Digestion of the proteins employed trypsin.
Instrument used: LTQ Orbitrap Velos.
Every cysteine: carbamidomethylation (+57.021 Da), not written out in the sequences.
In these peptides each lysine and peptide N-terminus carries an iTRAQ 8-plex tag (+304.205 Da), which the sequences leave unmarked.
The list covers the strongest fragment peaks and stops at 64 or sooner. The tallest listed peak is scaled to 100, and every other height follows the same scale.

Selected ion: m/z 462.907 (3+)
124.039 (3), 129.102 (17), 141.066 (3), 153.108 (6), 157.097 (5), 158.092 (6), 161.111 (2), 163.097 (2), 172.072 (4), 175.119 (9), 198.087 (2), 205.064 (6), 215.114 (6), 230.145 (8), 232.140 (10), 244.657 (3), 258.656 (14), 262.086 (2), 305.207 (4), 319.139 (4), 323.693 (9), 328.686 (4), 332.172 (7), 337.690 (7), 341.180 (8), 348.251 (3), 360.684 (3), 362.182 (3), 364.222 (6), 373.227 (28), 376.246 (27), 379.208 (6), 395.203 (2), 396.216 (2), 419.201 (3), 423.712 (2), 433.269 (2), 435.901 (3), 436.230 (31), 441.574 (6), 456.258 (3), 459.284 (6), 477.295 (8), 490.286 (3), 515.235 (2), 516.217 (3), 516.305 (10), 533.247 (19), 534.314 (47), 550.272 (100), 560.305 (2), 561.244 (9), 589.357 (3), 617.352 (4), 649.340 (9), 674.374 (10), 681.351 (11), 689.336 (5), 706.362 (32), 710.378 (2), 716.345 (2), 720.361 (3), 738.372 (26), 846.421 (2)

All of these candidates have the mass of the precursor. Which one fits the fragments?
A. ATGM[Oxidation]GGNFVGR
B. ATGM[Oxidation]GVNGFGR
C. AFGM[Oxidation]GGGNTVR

B - ATGM[Oxidation]GVNGFGR. Matched b and y ions by option: 9 for A, 12 for B and 2 for C.

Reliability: high, 99%
Fragment matches:
m/z 175.119: y1
m/z 232.140: y2
m/z 379.208: y3
m/z 436.230: y4
m/z 550.272: y5
m/z 649.340: y6
m/z 706.362: y7
m/z 376.246: b1
m/z 477.295: b2
m/z 534.314: b3
m/z 681.351: b4
m/z 738.372: b5
m/z 158.092: y1-NH3
m/z 215.114: y2-NH3
m/z 362.182: y3-NH3
m/z 419.201: y4-NH3
m/z 533.247: y5-NH3
m/z 689.336: y7-NH3
m/z 846.421: y9-CH4SO
m/z 459.284: b2-H2O
m/z 516.305: b3-H2O
m/z 617.352: b4-CH4SO
m/z 674.374: b5-CH4SO
m/z 720.361: b5-H2O
m/z 348.251: a1
m/z 710.378: a5
m/z 441.574: precursor-CH4SO 3+
m/z 129.102: int. GV-CO
m/z 157.097: int. GV
m/z 172.072: int. NG
m/z 205.064: int. GM[Oxidation]
m/z 262.086: int. GM[Oxidation]G
m/z 319.139: int. NGF